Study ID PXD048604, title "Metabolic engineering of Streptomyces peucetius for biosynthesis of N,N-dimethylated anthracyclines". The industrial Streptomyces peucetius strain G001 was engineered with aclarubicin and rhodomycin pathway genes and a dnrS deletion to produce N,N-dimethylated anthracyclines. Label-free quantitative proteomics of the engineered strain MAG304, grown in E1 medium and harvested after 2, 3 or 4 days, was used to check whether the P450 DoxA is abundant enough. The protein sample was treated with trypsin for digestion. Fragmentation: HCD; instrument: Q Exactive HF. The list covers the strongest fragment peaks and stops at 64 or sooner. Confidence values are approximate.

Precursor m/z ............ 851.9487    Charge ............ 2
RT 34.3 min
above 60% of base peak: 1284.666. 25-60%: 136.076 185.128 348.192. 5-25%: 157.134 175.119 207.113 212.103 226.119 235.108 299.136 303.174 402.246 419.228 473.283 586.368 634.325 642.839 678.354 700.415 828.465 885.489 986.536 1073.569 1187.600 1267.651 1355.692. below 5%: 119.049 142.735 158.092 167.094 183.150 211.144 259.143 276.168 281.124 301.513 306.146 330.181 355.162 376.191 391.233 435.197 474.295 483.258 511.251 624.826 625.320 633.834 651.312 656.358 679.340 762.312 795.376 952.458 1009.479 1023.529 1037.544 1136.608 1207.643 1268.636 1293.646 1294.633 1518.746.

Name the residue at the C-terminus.
The residue is arginine (R).

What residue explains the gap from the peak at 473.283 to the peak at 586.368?
Delta = 113.085; match: leucine or isoleucine (L/I) (residue mass 113.084).

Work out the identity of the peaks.
- 175.12: y_1 +R
- 303.17: y_2 +Q
- 402.25: y_3 +V
- 473.28: y_4 +A
- 586.37: y_5 +L
- 700.42: y_6 +N
- 828.47: y_7 +Q
- 885.49: y_8 +G
- 986.54: y_9 +T
- 1073.57: y_10 +S
- 1284.67: y_12 +PN
- 642.84: y_12++
- 1355.69: y_13 +A
- 678.35: y_13++
- 185.13: b_2 +AI
- 348.19: b_3 +Y
- 419.23: b_4 +A
- 158.09: y_1-NH3
- 633.83: y_12-H2O++
- 634.33: y_12-NH3++
- 330.18: b_3-H2O
- 157.13: a_2
- 391.23: a_4
- 207.11: internal-YA-CO
- 212.10: internal-PN
- 235.11: internal-YA
- 281.12: internal-PNS-H2O
- 299.14: internal-PNS
- 136.08: Imm-Y

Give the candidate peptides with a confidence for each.
AIYAPNSTGQNLAVQR [firm]